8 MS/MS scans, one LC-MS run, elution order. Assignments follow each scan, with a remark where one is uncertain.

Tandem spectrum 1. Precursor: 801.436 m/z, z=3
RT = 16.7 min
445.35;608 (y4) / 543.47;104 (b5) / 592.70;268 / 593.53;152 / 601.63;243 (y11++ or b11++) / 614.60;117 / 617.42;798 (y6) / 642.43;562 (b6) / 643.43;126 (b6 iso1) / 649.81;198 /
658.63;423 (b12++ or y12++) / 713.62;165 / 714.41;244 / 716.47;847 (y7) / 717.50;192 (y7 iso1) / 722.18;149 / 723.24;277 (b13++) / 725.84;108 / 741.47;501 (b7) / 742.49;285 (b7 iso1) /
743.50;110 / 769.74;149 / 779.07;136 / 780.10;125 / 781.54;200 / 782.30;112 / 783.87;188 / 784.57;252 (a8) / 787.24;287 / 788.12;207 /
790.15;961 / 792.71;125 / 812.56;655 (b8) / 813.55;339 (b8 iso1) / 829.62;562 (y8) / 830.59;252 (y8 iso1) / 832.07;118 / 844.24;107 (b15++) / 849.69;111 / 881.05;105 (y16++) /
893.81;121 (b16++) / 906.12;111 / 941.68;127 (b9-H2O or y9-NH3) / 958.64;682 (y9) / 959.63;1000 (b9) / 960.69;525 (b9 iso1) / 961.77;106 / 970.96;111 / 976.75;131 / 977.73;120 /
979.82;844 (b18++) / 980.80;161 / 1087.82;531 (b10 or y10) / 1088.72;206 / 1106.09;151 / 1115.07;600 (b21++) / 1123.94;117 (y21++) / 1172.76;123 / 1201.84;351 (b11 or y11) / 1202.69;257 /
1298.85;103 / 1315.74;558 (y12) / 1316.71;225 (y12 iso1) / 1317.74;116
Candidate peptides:
* RTTPSVVAFKNNEEIVGDAAKR	99%
Backbone bonds with an ion: 13 of 21 | Species: Mesomycoplasma hyopneumoniae

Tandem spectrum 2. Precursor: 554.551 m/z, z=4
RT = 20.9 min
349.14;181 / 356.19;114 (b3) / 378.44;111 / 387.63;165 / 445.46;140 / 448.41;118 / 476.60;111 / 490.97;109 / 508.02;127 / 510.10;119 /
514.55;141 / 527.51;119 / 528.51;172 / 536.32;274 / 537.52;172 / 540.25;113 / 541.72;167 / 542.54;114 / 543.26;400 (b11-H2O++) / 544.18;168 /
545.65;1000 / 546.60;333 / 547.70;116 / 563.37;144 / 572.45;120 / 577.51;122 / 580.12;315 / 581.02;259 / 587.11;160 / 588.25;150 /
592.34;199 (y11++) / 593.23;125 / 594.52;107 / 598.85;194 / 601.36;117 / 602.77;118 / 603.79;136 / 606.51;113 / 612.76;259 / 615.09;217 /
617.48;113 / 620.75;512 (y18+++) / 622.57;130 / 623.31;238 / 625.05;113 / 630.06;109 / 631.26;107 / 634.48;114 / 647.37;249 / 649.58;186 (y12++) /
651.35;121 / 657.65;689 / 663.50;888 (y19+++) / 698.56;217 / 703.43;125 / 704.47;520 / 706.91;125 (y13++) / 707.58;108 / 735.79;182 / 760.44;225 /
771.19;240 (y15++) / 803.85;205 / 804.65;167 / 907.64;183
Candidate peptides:
* NLQTAM(ox)AGDNAGVLLRGVDRK	90%
Backbone bonds with an ion: 6 of 20 | Species: Mesomycoplasma hyopneumoniae

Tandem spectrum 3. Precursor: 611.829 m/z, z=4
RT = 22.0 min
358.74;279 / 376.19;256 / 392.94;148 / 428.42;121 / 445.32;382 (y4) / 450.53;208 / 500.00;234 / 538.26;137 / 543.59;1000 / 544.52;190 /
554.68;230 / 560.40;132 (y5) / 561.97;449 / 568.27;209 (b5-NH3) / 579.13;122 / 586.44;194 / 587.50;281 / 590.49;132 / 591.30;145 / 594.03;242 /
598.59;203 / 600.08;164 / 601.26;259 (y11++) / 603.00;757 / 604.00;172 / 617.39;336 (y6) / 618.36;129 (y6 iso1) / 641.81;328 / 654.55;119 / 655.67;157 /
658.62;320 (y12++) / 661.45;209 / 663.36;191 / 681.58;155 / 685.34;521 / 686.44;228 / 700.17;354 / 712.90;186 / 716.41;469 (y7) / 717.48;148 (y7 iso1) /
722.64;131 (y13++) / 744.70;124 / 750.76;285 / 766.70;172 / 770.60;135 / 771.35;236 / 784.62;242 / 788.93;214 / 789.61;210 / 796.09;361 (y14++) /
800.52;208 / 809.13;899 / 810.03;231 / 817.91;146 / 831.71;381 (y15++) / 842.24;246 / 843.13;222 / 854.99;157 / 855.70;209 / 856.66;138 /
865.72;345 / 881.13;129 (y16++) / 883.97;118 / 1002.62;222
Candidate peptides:
* (ac)-RTTPSVVAFKNNEEIVGDAAKR	60%
* RTTPSVVAFK(ac)NNEEIVGDAAKR	25%
Positional isomers that this scan does not fully resolve.
Species: Mesomycoplasma hyopneumoniae

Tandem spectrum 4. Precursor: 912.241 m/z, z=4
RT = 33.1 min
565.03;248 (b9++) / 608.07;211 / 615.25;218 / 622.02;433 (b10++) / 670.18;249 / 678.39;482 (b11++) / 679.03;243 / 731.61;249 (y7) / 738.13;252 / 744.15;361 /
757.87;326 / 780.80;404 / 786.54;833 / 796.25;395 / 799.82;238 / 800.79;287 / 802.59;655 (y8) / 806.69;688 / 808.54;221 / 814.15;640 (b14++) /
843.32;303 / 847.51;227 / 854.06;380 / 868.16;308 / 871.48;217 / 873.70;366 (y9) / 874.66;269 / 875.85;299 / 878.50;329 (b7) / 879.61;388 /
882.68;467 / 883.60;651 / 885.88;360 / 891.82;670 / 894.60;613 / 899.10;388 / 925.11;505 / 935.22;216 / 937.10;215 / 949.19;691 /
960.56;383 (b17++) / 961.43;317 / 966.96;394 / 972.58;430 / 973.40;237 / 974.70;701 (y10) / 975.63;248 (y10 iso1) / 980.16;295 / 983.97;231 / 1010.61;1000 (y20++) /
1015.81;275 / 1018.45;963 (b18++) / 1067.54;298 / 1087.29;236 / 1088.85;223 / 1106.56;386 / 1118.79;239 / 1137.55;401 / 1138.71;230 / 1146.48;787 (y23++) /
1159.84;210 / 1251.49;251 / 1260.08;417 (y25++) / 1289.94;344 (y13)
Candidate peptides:
* DFDRSKEHINIGTIGHVDHGKTTLTAAISTVLAK	99%
Backbone bonds with an ion: 12 of 33 | Species: Mesomycoplasma hyopneumoniae

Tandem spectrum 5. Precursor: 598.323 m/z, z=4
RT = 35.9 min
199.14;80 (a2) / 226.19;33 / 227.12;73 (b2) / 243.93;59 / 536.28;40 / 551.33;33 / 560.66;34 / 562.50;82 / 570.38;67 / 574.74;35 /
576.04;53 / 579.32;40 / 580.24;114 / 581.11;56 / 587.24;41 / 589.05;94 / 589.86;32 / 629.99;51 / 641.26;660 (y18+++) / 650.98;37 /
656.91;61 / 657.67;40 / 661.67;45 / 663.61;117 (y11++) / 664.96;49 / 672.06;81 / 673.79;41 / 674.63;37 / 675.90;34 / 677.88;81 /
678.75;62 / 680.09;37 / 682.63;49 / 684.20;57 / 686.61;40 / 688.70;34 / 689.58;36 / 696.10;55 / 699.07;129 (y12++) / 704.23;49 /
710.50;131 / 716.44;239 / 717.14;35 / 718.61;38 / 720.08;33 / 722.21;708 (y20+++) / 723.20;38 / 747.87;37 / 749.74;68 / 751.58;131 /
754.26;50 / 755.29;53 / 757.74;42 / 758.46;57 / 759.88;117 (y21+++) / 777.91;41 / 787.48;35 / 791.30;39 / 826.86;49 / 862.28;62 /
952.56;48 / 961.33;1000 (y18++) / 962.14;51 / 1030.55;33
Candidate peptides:
* IINEPTAAALAFGLDKTEKEMK	99%
Backbone bonds with an ion: 5 of 21 | Species: Mesomycoplasma hyopneumoniae

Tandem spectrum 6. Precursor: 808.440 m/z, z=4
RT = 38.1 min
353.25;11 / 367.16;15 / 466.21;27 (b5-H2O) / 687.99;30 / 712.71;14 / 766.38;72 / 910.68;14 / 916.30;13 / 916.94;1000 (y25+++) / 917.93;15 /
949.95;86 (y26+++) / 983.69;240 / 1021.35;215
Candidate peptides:
* AVITVPAYFDNAQREATKNAGKIAGLQVER	60%

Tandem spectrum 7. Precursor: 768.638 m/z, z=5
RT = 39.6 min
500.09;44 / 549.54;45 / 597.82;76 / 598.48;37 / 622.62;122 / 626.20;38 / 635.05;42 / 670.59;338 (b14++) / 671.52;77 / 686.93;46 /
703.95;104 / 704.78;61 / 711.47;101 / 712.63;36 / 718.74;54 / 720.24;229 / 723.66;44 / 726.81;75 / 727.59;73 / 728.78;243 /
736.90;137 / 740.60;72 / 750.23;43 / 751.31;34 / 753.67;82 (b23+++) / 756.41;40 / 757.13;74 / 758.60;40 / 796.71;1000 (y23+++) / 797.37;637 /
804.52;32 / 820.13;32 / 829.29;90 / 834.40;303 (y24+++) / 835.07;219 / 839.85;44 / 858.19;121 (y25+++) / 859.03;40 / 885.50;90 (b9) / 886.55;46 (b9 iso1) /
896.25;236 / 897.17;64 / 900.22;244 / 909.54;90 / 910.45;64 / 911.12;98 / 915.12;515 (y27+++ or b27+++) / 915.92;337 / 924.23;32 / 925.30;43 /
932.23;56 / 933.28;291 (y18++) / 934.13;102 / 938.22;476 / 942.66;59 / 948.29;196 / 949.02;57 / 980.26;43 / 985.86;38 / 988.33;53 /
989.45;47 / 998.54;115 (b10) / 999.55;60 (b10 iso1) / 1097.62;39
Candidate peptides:
* ISSGPKSDILVGNALPLAKIPEGTFVHNIELKPGAGAK	90%
Backbone bonds with an ion: 7 of 37 | Species: Mesomycoplasma hyopneumoniae

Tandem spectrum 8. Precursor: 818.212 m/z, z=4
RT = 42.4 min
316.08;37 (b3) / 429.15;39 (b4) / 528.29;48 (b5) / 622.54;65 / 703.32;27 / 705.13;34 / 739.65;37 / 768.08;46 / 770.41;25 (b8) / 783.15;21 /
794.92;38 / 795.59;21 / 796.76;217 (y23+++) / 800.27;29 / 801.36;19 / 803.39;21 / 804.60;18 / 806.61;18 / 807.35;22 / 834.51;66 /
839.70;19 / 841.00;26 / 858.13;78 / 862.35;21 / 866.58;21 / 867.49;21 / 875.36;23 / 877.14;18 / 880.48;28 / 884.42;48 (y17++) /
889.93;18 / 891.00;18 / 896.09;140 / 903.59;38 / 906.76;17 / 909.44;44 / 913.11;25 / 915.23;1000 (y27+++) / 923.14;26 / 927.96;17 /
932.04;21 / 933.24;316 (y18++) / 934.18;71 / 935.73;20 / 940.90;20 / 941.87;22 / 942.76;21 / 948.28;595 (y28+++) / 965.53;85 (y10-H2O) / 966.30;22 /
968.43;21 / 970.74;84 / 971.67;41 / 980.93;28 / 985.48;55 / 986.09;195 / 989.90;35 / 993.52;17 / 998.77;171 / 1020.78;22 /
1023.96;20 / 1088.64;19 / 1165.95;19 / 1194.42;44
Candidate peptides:
* SDILVGNALPLAKIPEGTFVHNIELKPGAGAK	90%
Backbone bonds with an ion: 7 of 31 | Species: Mesomycoplasma hyopneumoniae

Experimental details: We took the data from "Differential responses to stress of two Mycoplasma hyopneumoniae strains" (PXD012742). Species in the dataset: Mesomycoplasma hyopneumoniae J and Mesomycoplasma hyopneumoniae 7448. The study compares proteome responses to heat and oxidative stress between a pathogenic (7448) and a non-pathogenic (J) strain of Mycoplasma hyopneumoniae. Cultures of each strain were grown under control or stress conditions, with biological replicates each analysed twice by LC-MS/MS. The sample: strain: 7448; treatment: control (no stress). Protein digestion was performed with trypsin. Instrument = LTQ Orbitrap Elite; fragmentation = CID. Fragment masses are of low resolution, good to about 0.5 m/z.